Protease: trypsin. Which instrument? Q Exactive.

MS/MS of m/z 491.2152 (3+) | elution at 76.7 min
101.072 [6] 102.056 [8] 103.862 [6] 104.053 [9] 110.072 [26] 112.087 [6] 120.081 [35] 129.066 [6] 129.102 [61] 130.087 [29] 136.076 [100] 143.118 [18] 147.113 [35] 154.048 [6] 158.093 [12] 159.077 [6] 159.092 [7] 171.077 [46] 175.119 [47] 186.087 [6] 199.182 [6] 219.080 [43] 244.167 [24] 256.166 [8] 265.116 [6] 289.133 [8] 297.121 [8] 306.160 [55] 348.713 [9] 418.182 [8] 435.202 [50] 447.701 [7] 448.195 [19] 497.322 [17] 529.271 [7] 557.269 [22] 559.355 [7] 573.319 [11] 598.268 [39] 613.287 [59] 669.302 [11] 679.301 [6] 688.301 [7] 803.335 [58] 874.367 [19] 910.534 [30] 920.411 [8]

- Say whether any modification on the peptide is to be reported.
  No reportable modification.

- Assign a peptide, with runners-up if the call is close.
  DMLRGDDAYEMR
ID confidence: 0.99

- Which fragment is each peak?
  102.06	imm E
104.05	imm M
112.09	imm R-NH3
136.08	imm Y
158.09	y1-NH3+
175.12	y1+
219.08	a2+
289.13	y2-NH3+
306.16	y2+
435.20	y3+
598.27	y4+
613.29	y10++
669.30	y5+
688.30	b6+
803.34	b7+
874.37	b8+

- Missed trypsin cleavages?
  Total missed: 1 (after R4).

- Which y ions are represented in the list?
  y1, y2, y3, y4, y5 and y10.

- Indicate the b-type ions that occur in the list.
  b6, b7 and b8.

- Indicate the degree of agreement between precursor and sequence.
  The m/z should be 491.2150 in theory, so the error is +0.4 ppm.